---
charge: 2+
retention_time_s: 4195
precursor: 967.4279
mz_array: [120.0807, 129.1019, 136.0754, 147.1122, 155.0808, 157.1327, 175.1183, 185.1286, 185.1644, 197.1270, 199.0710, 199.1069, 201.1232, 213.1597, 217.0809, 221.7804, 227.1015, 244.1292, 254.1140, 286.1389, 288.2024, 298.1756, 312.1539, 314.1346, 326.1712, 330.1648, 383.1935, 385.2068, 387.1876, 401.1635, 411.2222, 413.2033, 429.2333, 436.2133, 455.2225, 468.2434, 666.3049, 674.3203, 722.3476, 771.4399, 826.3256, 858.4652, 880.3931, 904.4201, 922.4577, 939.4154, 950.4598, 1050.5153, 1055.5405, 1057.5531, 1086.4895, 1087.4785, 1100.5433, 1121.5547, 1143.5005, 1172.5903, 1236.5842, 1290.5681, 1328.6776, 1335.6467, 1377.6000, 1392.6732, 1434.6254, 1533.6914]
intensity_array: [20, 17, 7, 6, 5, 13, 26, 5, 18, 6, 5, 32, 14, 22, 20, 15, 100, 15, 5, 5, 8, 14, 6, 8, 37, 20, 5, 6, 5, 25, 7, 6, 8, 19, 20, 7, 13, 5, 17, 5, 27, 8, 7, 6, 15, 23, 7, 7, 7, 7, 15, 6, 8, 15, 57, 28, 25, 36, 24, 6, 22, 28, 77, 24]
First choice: SSPEVGSFGFLC[Carbamidomethyl]TESSSR [99%]
PTMs: carbamidomethylation on C12
Calculated mass: 1932.8524 Da
Error: -5.7 ppm
Share of listed intensity explained: 44%
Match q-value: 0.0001
Protein match: Kinesin-like protein KIF15 (Kif15, Q6P9L6)
Protein positions: 676-693
Peak assignments:
1434.6254  y13
1143.5005  y10
326.1712  int. PEV
1290.5681  y11
826.3256  y7
175.1183  y1
401.1635  b4
1533.6914  y14
939.4154  y8
1377.6000  y12
120.0807  immonium F
436.2133  y4
1086.4895  y9
244.1292  a3
666.3049  y6
314.1346  int. SPE
880.3931  y16++
413.2033  int. SPEV
254.1140  b3-H2O
286.1389  int. EVG
383.1935  int. PEVG

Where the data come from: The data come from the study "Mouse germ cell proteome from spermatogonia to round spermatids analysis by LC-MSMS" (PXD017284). The sample originates from Mus musculus. Sample details: material: male germ cells; fraction: fraction 2. Digest: trypsin. Recorded with HCD fragmentation (instrument: Q Exactive HF).